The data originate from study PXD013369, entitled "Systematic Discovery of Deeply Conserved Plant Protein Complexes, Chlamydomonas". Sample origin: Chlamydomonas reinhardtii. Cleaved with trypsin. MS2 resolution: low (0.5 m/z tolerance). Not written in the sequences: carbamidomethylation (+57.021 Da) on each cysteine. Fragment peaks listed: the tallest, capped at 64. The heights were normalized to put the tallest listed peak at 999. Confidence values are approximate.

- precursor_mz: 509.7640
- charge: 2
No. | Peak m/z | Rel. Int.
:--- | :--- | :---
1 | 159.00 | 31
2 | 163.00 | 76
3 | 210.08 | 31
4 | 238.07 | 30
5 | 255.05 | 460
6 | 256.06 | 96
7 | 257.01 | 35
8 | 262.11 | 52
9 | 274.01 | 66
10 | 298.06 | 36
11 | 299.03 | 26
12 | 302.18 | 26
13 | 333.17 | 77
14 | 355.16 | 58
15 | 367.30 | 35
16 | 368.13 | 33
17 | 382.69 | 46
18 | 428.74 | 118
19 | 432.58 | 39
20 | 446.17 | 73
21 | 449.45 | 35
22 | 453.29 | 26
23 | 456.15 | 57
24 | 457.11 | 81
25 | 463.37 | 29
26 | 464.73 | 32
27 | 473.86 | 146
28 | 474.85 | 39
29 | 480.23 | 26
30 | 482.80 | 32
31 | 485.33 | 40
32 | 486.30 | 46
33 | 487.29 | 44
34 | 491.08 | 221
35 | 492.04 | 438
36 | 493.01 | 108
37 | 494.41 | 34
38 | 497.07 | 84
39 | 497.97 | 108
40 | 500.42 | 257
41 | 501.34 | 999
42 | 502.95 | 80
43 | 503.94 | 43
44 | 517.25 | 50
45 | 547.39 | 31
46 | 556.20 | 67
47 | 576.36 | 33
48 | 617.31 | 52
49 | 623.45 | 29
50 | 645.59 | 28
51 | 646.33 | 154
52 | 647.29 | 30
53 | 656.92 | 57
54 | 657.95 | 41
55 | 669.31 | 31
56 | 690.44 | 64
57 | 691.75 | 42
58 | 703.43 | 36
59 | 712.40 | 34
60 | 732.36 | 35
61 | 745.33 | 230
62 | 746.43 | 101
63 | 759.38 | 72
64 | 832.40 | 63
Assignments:
mz,ion
262.11,y2
274.01,b2
333.17,y3
355.16,b3-H2O
446.17,y4
517.25,y5
646.33,y6
647.29,y6 13C
745.33,y7
746.43,y7 13C
832.40,y8
Top hit: WSVEALADK - 99%
Modified residues: none | Molecular formula: C46H71N11O15 | Calculated mass: 1017.5131 Da | Precursor error: +0.3 ppm | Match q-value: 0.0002 | Protein match: Uncharacterized protein (CHLRE_06g254600v5, A0A2K3DM91) | Protein's organism: Chlamydomonas reinhardtii | Measured neutral mass: 1017.513 Da | Stretches of unproven order: D8-K9